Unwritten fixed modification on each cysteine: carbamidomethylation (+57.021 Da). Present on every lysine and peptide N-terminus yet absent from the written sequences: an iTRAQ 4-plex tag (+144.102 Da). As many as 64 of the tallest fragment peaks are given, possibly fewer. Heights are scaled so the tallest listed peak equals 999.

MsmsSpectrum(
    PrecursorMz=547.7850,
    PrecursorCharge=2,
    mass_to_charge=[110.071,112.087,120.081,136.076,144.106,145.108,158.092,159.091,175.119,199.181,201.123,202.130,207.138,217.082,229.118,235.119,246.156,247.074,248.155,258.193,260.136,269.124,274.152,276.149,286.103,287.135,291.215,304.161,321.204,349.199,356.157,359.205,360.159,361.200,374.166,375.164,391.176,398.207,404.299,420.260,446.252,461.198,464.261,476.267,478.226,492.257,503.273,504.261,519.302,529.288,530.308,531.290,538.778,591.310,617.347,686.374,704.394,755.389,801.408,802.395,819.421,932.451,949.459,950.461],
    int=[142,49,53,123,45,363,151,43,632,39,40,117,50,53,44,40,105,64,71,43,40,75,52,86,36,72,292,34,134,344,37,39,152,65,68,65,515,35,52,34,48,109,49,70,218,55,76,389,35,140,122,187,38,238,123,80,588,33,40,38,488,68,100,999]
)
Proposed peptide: MDLISSER (firm)
Chemical formula: C42[13C]3H79N12[15N]O16S; Calculated mass: 1093.5559 Da; Mass error: -0.5 ppm; Explained intensity: 51%; Protein: Coiled-coil domain-containing protein 27 (Ccdc27, Q3V036); Protein positions: 500-507; Species: Mus musculus; Measured neutral mass: 1093.555 Da
Identified fragments: 112.09: R-NH3 immonium, 145.11: whole tag, 158.09: y1-NH3+, 175.12: y1+, 201.12: internal IS, 217.08: internal SE, 229.12: internal DL, 248.16: a1+, 276.15: b1+, 287.14: y2-NH3+, 304.16: y2+, 374.17: y3-NH3+, 391.18: b2+, 461.20: y4-NH3+, 476.27: a3+, 478.23: y4+, 504.26: b3+, 538.78: precursor-H2O++, 591.31: y5+, 617.35: b4+, 704.39: y6+, 801.41: y7-H2O+, 802.40: y7-NH3+, 819.42: y7+

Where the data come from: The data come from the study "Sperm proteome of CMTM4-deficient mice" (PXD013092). Species sampled: Mus musculus. Experimental condition: material: sperm; itraq mix: Cmtm4 knockout and wild type. Proteins were cut into peptides with trypsin. MS instrument: Q Exactive.